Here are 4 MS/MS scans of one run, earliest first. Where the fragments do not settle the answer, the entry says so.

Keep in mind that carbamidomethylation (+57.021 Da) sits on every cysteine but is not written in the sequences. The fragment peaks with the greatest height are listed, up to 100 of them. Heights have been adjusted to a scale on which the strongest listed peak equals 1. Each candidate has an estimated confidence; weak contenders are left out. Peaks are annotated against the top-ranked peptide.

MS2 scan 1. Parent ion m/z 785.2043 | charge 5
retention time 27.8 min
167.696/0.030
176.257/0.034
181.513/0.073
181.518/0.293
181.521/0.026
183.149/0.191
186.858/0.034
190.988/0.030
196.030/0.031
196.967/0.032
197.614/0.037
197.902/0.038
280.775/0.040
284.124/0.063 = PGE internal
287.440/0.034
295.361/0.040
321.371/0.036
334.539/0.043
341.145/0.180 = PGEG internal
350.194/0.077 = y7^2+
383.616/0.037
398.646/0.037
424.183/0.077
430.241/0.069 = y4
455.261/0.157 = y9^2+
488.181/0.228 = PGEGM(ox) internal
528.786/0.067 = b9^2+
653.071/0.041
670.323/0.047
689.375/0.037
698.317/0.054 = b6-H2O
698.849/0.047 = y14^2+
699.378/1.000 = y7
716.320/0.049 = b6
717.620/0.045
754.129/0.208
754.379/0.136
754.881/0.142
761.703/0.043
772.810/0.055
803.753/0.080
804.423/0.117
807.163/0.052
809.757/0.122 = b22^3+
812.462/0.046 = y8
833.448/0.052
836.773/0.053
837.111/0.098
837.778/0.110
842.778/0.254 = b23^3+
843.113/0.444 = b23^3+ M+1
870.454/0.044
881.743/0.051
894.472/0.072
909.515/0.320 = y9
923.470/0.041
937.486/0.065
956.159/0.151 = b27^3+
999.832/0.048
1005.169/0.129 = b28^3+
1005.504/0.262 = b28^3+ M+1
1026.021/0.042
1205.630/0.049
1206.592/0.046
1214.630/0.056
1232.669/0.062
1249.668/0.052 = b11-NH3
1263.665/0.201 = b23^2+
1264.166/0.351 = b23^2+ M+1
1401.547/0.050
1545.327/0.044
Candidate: TLDDRDLKVPISDIM(ox)RPGSSLTVPGEGM(ox)PLPATPSAR [strong, 85%]; or none of these [very weak, 15%]
Modified residues: oxidation on M15 and oxidation on M28 | Monoisotopic mass: 3920.9976 Da

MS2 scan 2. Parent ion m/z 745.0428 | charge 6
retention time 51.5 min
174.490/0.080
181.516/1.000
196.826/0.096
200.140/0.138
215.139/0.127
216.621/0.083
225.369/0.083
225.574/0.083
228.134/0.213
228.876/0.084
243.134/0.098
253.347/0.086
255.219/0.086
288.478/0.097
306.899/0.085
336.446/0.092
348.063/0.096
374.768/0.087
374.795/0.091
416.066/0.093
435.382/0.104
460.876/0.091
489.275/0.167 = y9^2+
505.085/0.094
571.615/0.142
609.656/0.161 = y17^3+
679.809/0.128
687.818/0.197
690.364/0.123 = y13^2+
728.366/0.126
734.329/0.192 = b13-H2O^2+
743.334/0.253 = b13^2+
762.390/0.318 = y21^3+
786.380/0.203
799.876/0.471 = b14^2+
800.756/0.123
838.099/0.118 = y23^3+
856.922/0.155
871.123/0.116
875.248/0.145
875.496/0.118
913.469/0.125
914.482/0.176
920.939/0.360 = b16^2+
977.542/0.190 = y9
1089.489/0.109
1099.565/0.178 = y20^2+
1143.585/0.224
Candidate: EHLKADEGAQYDQLIEINLSELEPHVNGPFTPDLAHPLSK [weak, 60%]; or none of these [weak, 40%]

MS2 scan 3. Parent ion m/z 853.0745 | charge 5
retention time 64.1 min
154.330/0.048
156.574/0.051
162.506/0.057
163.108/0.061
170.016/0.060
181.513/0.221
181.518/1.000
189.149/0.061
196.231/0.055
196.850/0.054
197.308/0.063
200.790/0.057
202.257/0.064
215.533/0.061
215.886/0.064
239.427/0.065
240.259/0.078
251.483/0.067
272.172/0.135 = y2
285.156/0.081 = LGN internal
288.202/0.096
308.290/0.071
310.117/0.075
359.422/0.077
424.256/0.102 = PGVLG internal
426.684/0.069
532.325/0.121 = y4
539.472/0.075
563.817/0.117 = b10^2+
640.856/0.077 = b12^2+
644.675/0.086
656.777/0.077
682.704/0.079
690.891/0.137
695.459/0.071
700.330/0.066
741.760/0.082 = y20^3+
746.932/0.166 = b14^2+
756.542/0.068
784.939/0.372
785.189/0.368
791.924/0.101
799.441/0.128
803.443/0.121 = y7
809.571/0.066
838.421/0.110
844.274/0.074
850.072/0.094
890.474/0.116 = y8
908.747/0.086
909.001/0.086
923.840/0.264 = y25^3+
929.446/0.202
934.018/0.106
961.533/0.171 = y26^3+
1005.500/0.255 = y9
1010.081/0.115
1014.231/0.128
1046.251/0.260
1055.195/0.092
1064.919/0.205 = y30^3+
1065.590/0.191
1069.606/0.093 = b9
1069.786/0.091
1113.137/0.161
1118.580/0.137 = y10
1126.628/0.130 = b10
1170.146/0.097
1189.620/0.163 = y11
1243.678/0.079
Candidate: TKKPLCVELGPGVLGNIFDGIQRPLKQIAIDSGDVFIPR [strong, 90%]
Modified residues: only the fixed ones | Monoisotopic mass: 4260.3457 Da

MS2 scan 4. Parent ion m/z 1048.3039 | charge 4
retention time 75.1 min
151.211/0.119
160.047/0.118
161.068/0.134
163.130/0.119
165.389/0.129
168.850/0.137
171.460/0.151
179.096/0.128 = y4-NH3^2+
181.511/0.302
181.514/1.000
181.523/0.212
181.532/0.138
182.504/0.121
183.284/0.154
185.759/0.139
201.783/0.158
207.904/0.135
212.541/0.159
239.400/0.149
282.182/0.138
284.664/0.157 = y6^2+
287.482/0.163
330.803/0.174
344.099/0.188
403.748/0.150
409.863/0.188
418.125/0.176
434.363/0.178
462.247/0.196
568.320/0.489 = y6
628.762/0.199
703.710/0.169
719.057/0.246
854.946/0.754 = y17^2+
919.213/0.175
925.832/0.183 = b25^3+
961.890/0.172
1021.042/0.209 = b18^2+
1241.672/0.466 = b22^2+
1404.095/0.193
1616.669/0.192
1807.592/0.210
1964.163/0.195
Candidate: NANERPELEQIKTAVLAYLSQLPPVPSAQMAYVPPAAGR [weak, 60%]; or none of these [weak, 40%]

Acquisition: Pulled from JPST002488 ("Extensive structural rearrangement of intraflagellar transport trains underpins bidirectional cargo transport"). The sample was taken from Chlamydomonas reinhardtii. Protease for the digest: trypsin. Data acquired on Orbitrap Eclipse.